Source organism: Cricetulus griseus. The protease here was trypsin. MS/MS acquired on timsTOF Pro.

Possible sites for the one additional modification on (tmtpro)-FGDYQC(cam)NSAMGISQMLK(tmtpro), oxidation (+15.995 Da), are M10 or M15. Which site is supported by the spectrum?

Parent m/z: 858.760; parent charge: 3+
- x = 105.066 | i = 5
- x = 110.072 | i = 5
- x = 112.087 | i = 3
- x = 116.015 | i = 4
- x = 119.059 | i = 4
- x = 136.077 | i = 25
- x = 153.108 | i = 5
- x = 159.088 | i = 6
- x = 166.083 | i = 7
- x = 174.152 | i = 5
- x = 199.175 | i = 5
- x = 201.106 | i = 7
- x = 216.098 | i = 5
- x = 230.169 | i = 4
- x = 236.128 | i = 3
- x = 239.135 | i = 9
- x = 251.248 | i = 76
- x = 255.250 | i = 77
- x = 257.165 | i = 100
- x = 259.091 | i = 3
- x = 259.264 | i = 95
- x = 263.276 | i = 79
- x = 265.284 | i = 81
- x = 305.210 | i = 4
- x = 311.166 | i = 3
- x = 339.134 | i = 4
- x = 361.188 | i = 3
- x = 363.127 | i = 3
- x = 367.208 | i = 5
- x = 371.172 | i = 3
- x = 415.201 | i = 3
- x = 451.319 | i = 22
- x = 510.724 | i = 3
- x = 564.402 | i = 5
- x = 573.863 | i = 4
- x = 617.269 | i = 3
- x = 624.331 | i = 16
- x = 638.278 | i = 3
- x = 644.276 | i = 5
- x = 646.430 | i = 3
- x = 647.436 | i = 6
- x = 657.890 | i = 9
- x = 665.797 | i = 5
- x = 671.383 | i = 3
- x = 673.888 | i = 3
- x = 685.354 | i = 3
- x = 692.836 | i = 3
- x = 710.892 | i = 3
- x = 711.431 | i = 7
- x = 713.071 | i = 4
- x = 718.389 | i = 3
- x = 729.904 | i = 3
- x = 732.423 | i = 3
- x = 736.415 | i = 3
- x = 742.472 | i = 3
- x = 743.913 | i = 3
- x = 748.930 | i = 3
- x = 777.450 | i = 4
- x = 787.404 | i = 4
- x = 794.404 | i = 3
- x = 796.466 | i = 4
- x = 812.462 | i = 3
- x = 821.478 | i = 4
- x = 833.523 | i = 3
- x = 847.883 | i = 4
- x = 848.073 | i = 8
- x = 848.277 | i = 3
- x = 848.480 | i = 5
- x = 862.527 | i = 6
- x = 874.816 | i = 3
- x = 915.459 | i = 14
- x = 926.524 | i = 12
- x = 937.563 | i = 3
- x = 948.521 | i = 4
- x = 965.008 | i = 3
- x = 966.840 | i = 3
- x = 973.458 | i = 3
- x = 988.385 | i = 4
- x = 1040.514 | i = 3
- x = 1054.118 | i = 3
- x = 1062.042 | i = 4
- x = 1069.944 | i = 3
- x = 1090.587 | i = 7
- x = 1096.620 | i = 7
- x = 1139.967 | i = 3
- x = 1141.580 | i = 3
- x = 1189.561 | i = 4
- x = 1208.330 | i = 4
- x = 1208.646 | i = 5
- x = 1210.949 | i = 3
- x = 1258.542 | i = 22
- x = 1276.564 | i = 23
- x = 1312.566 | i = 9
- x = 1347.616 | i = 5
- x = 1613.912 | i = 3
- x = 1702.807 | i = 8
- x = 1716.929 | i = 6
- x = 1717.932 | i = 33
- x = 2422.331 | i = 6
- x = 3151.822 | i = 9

The modified residue is M15: (tmtpro)-FGDYQC(cam)NSAMGISQM(ox)LK(tmtpro). Ion(s) y3 at 711.431, y5 at 926.524 and y7 at 1096.620: match for M15, no match for M10.

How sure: 99%
Ions assigned:
m/z 136.077: immonium Y
m/z 451.319: y1
m/z 564.402: y2
m/z 624.331: b3
m/z 647.436: y3-CH4SO
m/z 711.431: y3
m/z 787.404: b4
m/z 862.527: y5-CH4SO
m/z 915.459: b5
m/z 926.524: y5
m/z 1096.620: y7
m/z 1258.542: b8-H2O
m/z 1276.564: b8
m/z 1347.616: b9